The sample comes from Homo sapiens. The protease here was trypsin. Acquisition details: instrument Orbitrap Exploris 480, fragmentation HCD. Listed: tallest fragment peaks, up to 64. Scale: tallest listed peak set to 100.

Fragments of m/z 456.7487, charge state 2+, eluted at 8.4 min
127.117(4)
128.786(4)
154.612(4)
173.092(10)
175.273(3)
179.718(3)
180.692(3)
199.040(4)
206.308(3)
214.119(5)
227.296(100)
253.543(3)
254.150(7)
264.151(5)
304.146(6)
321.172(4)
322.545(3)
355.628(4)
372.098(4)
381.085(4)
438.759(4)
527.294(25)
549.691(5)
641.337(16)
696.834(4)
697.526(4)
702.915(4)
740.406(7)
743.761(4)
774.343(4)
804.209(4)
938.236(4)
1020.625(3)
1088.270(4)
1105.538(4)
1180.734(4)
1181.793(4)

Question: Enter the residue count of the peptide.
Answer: Length: 9 residues.

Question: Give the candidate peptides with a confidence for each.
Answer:
* ATVNPSAPR: 99%

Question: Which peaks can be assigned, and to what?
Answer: 173.09 [b2]; 254.15 [b3-H2O]; 264.15 [y5++]; 321.17 [y6++]; 527.29 [y5]; 740.41 [y7]